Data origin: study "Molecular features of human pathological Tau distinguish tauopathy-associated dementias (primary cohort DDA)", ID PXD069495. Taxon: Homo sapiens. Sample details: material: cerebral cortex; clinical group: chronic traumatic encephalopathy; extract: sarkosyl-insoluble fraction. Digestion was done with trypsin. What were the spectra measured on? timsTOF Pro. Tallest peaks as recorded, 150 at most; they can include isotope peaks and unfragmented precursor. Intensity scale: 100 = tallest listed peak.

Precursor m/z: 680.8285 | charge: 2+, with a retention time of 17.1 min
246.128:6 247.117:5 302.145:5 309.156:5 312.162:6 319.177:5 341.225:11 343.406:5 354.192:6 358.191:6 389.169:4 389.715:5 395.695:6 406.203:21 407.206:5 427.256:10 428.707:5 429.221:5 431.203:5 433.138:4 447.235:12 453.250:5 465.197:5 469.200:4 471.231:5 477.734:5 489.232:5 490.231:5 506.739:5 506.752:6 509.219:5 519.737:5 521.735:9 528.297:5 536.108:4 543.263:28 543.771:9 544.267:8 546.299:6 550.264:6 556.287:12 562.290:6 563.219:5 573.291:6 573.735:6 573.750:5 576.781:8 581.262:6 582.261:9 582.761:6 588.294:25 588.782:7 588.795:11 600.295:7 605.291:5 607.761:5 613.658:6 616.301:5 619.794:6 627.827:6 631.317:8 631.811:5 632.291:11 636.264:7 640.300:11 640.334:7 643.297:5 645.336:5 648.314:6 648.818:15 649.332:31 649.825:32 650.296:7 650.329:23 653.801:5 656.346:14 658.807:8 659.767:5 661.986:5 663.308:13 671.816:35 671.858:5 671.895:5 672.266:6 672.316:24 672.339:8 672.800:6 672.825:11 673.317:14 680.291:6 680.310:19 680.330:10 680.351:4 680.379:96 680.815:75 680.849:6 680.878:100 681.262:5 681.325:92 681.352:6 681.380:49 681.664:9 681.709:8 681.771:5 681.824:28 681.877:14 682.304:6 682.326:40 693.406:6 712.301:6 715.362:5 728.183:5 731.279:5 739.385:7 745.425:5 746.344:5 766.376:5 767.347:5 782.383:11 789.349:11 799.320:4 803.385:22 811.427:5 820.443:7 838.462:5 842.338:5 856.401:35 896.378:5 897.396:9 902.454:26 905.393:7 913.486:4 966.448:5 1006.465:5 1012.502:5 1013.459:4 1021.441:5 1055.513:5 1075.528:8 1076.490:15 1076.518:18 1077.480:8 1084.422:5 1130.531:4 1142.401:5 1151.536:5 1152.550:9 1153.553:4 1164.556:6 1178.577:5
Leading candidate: GQVC(pam)VM(ox)IHSGSR (0.99)
Molecular formula: C54H93N19O18S2
Monoisotopic mass: 1359.6387 Da
Precursor error: +2.7 ppm
Bond coverage: 9 of 11
Precursor neutral mass: 1359.642 Da
Annotated peaks: 302.145 y3-NH3, 319.177 y3, 406.203 y4, 407.206 y4 M+1, 521.735 b9²⁺, 543.263 y5, 544.267 y5 M+1, 550.264 b10²⁺, 556.287 y10-CH4SO²⁺, 588.294 y10²⁺, 588.795 y10²⁺ M+1, 656.346 y6, 671.816 prec-H2O²⁺, 739.385 y7-CH4SO, 803.385 y7, 902.454 y8, 1012.502 y9-CH4SO, 1076.490 y9